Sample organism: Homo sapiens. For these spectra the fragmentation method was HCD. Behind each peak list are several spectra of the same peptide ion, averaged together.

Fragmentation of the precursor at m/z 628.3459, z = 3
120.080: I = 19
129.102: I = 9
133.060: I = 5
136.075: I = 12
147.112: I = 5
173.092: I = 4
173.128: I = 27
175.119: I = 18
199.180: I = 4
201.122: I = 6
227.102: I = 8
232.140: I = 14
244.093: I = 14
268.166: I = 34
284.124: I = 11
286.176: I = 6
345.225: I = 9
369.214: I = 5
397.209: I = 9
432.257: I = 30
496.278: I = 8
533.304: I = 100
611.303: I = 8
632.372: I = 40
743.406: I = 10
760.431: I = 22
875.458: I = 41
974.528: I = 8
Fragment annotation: 175.119: y1 +R, 232.140: y2 +G, 345.225: y3 +I, 432.257: y4 +S, 533.304: y5 +T, 632.372: y6 +V, 760.431: y7 +Q, 875.458: y8 +D, 974.528: y9 +V, 173.092: b2 +AT, 286.176: b3 +L, 743.406: y7-NH3, 268.166: b3-H2O, 496.278: b5-NH3, 173.128: internal VT-CO, 201.122: internal VT, 227.102: internal PE, 244.093: internal DQ, 284.124: internal PEG, 397.209: internal PEGL, 611.303: internal PEGLVD
Proposed sequence: ATLLNPEGLVDQVTSIGR
Match confidence: almost certain
Formula: C81H139N23O28; Calculated mass: 1882.0160 Da; Bonds covered: 11 of 17; Organism: Homo sapiens; Order taken from the database: A1-T2, L4-L9